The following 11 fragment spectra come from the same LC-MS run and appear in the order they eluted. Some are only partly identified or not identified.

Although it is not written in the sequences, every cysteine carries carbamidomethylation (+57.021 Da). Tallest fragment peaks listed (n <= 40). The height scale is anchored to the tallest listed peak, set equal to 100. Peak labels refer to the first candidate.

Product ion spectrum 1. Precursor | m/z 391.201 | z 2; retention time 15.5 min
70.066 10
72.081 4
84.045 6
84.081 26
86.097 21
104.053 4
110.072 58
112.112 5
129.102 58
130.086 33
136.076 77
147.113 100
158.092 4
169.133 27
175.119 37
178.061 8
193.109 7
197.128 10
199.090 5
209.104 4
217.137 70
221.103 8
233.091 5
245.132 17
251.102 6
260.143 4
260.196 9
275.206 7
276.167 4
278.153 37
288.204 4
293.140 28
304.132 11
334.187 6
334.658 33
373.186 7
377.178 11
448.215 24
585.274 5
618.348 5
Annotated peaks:
| m/z | ion |
|---|---|
| 175.119 | y1 |
| 377.178 | y3 |
| 448.215 | y4 |
| 585.274 | y5 |
| 293.140 | y5++ |
| 197.128 | b2 |
| 334.187 | b3 |
| 158.092 | y1-NH3 |
| 112.112 | a1 |
| 169.133 | a2 |
| 86.097 | imm L/I |
| 110.072 | imm H |
Proposed sequence: [Delta:H(2)C(2)]-LGHASDR (prob. 50%)

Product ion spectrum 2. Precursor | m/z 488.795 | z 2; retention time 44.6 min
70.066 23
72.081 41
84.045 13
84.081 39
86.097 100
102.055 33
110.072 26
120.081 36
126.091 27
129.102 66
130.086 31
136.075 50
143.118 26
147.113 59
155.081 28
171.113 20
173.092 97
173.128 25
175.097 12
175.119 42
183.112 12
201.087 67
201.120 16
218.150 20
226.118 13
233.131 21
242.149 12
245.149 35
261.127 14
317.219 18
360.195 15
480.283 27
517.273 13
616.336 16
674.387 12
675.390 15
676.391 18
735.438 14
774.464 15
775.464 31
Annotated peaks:
| m/z | ion |
|---|---|
| 147.113 | y1 |
| 218.150 | y2 |
| 735.438 | y7 |
| 171.113 | b1 |
| 242.149 | b2 |
| 129.102 | y1-H2O |
| 130.086 | y1-NH3 |
| 143.118 | a1 |
| 480.283 | precursor-NH3++ |
| 84.081 | imm K-NH3 |
| 86.097 | imm L/I |
| 136.075 | imm Y |
Proposed sequence: [Acetyl]-KAYGLALAK (prob. 85%)
Intensity explained: 39%
Backbone bonds with an ion: 4 of 8
Residues whose order the peaks leave open: Y3-L7

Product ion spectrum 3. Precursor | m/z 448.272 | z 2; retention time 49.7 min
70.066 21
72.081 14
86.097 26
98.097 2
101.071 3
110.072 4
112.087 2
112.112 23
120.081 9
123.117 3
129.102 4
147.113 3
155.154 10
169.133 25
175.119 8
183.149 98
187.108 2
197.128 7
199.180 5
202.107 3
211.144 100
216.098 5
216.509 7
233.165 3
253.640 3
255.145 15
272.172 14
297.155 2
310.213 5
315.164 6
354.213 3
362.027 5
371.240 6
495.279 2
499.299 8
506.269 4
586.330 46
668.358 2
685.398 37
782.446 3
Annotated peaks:
| m/z | ion |
|---|---|
| 175.119 | y1 |
| 272.172 | y2 |
| 371.240 | y3 |
| 499.299 | y4 |
| 586.330 | y5 |
| 685.398 | y6 |
| 211.144 | b2 |
| 310.213 | b3 |
| 255.145 | y2-NH3 |
| 354.213 | y3-NH3 |
| 112.112 | a1 |
| 183.149 | a2 |
| 169.133 | internal-VP-CO |
| 187.108 | internal-VS |
| 197.128 | internal-VP |
| 216.098 | internal-SQ |
| 297.155 | internal-VSQ-H2O |
| 315.164 | internal-VSQ |
| 70.066 | imm P |
| 72.081 | imm V |
| 86.097 | imm L/I |
| 101.071 | imm Q |
| 112.087 | imm R-NH3 |
Proposed sequence: [Delta:H(2)C(2)]-LAVSQVPR (prob. 75%)

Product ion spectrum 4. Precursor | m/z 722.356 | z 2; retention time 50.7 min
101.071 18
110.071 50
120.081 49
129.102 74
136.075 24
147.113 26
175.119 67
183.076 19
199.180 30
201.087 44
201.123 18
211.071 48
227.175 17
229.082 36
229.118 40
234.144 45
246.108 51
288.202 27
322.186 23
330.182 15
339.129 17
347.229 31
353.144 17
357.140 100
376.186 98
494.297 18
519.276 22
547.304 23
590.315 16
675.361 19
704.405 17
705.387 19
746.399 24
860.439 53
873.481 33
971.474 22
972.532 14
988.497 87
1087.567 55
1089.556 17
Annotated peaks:
| m/z | ion |
|---|---|
| 175.119 | y1 |
| 288.202 | y2 |
| 547.304 | y4 |
| 675.361 | y5 |
| 746.399 | y6 |
| 860.439 | y7 |
| 988.497 | y8 |
| 1087.567 | y9 |
| 229.082 | b2 |
| 357.140 | b3 |
| 971.474 | y8-NH3 |
| 211.071 | b2-H2O |
| 339.129 | b3-H2O |
| 201.087 | a2 |
| 101.071 | imm Q |
Proposed sequence: [Acetyl]-DAQVQNAQCVLR (prob. 70%)

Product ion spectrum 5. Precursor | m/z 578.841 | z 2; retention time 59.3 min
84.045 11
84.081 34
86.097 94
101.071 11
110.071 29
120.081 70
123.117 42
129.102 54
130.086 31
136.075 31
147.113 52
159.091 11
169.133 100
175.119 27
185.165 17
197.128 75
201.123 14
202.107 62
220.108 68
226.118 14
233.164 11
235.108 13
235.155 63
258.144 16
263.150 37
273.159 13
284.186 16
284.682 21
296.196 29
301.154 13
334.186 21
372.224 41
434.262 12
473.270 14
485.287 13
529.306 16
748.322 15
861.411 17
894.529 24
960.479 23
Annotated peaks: no ion series assigned
Proposed sequence: unknown

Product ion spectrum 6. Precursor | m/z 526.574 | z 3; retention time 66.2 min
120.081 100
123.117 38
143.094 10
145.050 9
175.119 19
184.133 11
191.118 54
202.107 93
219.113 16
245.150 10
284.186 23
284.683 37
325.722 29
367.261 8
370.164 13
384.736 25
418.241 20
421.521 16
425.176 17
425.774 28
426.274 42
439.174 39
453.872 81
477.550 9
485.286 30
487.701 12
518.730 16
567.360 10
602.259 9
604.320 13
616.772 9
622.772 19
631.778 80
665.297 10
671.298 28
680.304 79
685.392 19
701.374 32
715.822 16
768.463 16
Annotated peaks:
| m/z | ion |
|---|---|
| 175.119 | y1 |
| 418.241 | y4 |
| 604.320 | y5 |
| 701.374 | y6 |
| 631.778 | y11++ |
| 421.521 | y11+++ |
| 680.304 | y12++ |
| 453.872 | y12+++ |
| 715.822 | y13++ |
| 477.550 | y13+++ |
| 219.113 | b2 |
| 622.772 | y11-H2O++ |
| 671.298 | y12-H2O++ |
| 191.118 | a2 |
| 120.081 | imm F |
Proposed sequence: FAPPEAPEPWSGVR, carrying a calcium ion in place of two protons (+37.947 Da) at an undetermined site (prob. 90%)

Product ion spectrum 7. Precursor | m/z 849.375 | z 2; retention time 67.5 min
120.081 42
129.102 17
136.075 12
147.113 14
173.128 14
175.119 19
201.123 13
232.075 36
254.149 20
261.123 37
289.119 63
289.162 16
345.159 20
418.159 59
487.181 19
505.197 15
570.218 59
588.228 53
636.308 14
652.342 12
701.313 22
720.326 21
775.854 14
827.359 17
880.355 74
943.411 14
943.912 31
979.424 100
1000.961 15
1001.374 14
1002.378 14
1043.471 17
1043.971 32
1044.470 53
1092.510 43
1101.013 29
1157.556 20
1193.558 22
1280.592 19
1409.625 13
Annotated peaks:
| m/z | ion |
|---|---|
| 175.119 | y1 |
| 289.162 | y3 |
| 720.326 | y7 |
| 880.355 | y8 |
| 979.424 | y9 |
| 1092.510 | y10 |
| 1193.558 | y11 |
| 1280.592 | y12 |
| 1409.625 | y13 |
| 289.119 | b2 |
| 418.159 | b3 |
| 505.197 | b4 |
| 487.181 | b4-H2O |
| 588.228 | b5-H2O |
| 701.313 | b6-H2O |
| 261.123 | a2 |
| 120.081 | imm F |
Proposed sequence: [Delta:H(2)C(2)]-FDESTIVCNTSEGGR (prob. 85%)
Intensity explained: 56%
Backbone bonds with an ion: 9 of 14
Residues whose order the peaks leave open: F1-D2, N9-E12

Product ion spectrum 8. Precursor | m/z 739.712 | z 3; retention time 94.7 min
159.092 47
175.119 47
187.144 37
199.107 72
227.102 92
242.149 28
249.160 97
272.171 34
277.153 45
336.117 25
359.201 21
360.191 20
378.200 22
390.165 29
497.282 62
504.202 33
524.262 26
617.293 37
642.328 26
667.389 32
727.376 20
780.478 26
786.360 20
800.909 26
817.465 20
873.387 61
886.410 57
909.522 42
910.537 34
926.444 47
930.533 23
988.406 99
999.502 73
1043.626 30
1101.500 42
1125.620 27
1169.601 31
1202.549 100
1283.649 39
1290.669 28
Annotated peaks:
| m/z | ion |
|---|---|
| 175.119 | y1 |
| 272.171 | y2 |
| 359.201 | y3 |
| 886.410 | y7 |
| 999.502 | y8 |
| 1169.601 | y10 |
| 1283.649 | y11 |
| 642.328 | y11++ |
| 727.376 | y13++ |
| 800.909 | y14++ |
| 227.102 | b2 |
| 390.165 | b3 |
| 504.202 | b4 |
| 617.293 | b5 |
| 199.107 | a2 |
Proposed sequence: [Delta:H(2)C(2)]-EAYNLFAVNGILFNHESPR (prob. 90%)
Intensity explained: 38%
Backbone bonds with an ion: 12 of 18
Residues whose order the peaks leave open: E1-A2, A7-V8, G10-I11, F13-E16

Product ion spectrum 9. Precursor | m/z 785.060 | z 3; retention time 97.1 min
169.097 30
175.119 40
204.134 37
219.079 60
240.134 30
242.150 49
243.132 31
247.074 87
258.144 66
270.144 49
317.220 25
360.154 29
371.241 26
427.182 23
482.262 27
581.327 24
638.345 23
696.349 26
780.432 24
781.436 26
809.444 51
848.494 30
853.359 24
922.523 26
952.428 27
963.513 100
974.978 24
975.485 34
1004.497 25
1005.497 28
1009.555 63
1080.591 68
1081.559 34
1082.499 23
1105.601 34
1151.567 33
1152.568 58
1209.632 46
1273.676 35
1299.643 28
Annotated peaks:
| m/z | ion |
|---|---|
| 204.134 | y2 |
| 317.220 | y3 |
| 638.345 | y6 |
| 963.513 | y9 |
| 482.262 | y9++ |
| 1105.601 | y11 |
| 1273.676 | y13 |
| 974.978 | y19++ |
| 258.144 | b3 |
| 853.359 | b8 |
| 952.428 | b9 |
| 240.134 | b3-H2O |
| 975.485 | y19++ M+1 |
Proposed sequence: SGLFPDDVVQPAAAPDLSFSLGK with a sodium ion in place of a proton (+21.982 Da) (unlocalised) (prob. 40%)

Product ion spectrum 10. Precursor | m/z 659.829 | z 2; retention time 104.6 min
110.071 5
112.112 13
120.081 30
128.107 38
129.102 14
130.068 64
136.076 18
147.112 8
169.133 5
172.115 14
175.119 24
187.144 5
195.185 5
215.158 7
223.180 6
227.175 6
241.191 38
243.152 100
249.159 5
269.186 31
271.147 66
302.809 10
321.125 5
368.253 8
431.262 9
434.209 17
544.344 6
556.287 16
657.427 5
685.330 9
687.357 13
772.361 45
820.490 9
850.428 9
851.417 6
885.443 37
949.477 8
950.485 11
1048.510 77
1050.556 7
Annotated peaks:
| m/z | ion |
|---|---|
| 175.119 | y1 |
| 556.287 | y4 |
| 685.330 | y5 |
| 772.361 | y6 |
| 885.443 | y7 |
| 1048.510 | y8 |
| 271.147 | b2 |
| 434.209 | b3 |
| 112.112 | a1 |
| 243.152 | a2 |
| 120.081 | imm F |
| 136.076 | imm Y |
Proposed sequence: [Delta:H(2)C(2)]-IMYLSEAYFR (prob. 80%)

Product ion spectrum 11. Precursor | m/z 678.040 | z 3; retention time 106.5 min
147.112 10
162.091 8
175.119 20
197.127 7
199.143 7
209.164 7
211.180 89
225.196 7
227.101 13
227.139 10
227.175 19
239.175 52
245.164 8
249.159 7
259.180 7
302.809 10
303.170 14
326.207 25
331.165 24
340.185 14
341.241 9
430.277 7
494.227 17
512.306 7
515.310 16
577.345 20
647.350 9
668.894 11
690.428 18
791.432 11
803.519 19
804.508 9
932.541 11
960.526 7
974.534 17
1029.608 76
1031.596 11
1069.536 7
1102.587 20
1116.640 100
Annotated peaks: no ion series assigned
Proposed sequence: none found

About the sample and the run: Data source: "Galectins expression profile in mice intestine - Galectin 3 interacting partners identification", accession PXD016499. Organism(s): Mus musculus. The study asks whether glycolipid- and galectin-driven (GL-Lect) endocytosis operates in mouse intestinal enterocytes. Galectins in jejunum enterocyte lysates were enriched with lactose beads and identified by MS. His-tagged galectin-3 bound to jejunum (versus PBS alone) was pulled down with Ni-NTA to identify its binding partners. Experimental condition: strain: C57BL/6; material: jejunum enterocytes. enzyme=trypsin. Method used for fragmentation: HCD.